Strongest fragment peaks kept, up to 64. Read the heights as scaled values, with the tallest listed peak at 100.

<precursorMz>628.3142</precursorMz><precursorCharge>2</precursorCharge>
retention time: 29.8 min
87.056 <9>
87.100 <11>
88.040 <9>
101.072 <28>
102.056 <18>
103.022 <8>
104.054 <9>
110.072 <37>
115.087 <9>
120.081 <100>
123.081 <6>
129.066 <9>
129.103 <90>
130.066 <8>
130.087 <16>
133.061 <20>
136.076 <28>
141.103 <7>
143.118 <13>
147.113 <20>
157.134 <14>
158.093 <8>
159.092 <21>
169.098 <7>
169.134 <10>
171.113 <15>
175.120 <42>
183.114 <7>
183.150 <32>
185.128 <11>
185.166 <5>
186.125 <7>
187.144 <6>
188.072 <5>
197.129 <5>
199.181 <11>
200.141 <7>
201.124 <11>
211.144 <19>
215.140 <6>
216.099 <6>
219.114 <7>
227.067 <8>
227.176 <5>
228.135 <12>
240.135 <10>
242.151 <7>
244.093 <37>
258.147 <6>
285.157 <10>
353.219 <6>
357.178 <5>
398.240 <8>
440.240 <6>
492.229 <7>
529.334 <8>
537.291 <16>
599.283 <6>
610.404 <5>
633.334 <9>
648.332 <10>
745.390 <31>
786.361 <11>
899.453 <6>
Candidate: DQLIFFSEEK (prob. 99%)
Chemical formula: C58H86N12O19; Matched intensity: 39%; Bond coverage: 5 of 9; Precursor neutral mass: 1254.614 Da; Order not shown by the fragments: D1-Q2, S7-E9
Peak annotations:
120.08  imm F
129.10  y1-H2O
244.09  b2
101.07  imm Q
147.11  y1
102.06  imm E
130.09  y1-NH3
786.36  y6
88.04  a1
227.07  b2-NH3
492.23  y4
899.45  y7
216.10  a2
258.15  y2-H2O
357.18  b3

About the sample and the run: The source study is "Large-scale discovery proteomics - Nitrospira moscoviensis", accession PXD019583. The sample analysed here came from Nitrospira moscoviensis. Peptides were generated by digestion with trypsin. These spectra were measured on Q Exactive.